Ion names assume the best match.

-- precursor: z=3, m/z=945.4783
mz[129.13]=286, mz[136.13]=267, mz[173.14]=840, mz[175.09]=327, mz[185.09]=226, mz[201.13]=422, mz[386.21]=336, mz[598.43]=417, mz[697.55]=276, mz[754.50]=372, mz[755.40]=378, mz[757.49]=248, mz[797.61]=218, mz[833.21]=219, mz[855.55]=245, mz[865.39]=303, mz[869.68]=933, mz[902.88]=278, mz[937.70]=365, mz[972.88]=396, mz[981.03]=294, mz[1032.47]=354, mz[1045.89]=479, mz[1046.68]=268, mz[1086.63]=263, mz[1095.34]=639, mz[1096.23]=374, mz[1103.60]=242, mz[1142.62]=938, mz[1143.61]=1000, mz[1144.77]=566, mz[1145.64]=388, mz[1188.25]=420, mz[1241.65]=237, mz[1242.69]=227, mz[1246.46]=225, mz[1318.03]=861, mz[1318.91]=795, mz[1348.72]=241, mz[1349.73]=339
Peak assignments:
- a2, 173.14
- y1, 175.09
- b2, 201.13
- y3, 386.21
- y5, 598.43
- y6, 697.55
- y7, 754.50
- y21-18^3+, 757.49
- b15^2+, 797.61
- y8, 855.55
- y17^2+, 937.70
- y19^2+, 1045.89
- y20^2+, 1095.34
- y11, 1142.62
- y22^2+, 1188.25
- y12, 1241.65
- y12 13C, 1242.69
- y25^2+, 1318.03
Putative peptide: SISGDSVVSERDFTLVGDDTGVLVNPR - 99%
Modified residues: none
Molecular formula: C120H196N34O45
Theoretical neutral mass: 2833.4094 Da
Bond coverage: 13 of 26
Protein: Glutamine and serine-rich protein 1 (Qser1, A0A338P6K9)
Position in protein: 1067-1093
Measured neutral mass: 2833.413 Da
Order not fixed by the main ion series: S1-I2, S3-D5, S6-V7, S9-E10, R11-L15, G17-D19, L23-V24, N25-P26

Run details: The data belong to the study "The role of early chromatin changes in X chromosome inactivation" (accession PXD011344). The sample under study is from Mus musculus. The protein sample was treated with trypsin for digestion. Precursors were fragmented using HCD; instrument: Orbitrap Fusion. Expect fragment mass errors of up to 0.5 m/z.